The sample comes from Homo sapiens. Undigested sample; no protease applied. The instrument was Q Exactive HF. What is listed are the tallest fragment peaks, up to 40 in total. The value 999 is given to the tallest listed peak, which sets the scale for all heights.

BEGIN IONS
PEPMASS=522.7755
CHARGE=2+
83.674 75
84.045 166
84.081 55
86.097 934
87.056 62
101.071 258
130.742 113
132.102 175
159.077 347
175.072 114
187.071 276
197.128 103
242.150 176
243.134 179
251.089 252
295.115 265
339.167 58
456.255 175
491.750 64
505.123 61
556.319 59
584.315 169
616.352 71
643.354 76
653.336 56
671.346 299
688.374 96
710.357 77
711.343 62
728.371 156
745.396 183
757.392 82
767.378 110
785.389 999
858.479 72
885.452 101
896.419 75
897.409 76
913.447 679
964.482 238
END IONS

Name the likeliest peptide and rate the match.
  DAIRQSNQI, probability 99%

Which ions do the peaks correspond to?
- y1, 132.10
- y6, 745.40
- y7, 858.48
- b2, 187.07
- b4, 456.26
- b5, 584.32
- b6, 671.35
- b7, 785.39
- b8, 913.45
- y2-H2O, 242.15
- y2-NH3, 243.13
- y6-NH3, 728.37
- b6-H2O, 653.34
- b7-H2O, 767.38
- b8-NH3, 896.42
- a2, 159.08
- a5, 556.32
- a6, 643.35
- a7, 757.39
- a8, 885.45
- imm. Q-NH3, 84.05
- imm. L/I, 86.10
- imm. N, 87.06
- imm. Q, 101.07

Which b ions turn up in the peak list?
b2, b4, b5, b6, b7 and b8.

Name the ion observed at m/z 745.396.
m/z 745.396 is assigned as y6, that is, the last 6 residues (RQSNQI), charge 1+.

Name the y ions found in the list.
y1, y6 and y7.